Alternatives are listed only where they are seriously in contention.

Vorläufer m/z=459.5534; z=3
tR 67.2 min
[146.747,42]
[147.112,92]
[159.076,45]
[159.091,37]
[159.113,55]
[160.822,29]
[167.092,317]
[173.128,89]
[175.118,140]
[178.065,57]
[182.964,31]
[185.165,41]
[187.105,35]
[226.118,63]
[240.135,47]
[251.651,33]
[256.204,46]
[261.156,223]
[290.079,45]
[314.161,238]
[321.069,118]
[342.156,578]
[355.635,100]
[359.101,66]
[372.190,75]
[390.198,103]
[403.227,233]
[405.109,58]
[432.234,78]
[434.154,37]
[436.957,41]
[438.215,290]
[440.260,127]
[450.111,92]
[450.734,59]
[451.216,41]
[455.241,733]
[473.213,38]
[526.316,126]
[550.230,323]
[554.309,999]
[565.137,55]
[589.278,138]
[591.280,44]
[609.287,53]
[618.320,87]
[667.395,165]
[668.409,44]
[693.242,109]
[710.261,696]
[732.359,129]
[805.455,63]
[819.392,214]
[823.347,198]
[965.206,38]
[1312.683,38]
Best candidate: [+57.0215]-HFLVIC[+57.0215]C[+57.0215]ENK - tentative, 40%; H[+57.0215]FLVIC[+57.0215]C[+57.0215]ENK - doubtful, 35%
Measured neutral mass: 1375.638 Da
Explained peaks (best match):
mz,ion
147.112,y1 +K
261.156,y2 +N
390.198,y3 +E
550.230,y4 +C[+57.0215]
710.261,y5 +C[+57.0215]
355.635,y5 2+
823.347,y6 +I
342.156,b2 +[+57.0215]-HF
455.241,b3 +L
554.309,b4 +V
667.395,b5 +I
372.190,y3-H2O
167.092,a1
314.161,a2
526.316,a4
290.079,internal-C[+57.0215]E
321.069,internal-C[+57.0215]C[+57.0215]
434.154,internal-IC[+57.0215]C[+57.0215]
450.111,internal-C[+57.0215]C[+57.0215]E

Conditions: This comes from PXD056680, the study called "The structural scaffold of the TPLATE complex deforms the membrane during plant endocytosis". The sample material stems from Arabidopsis thaliana. Digestion of the proteins employed trypsin.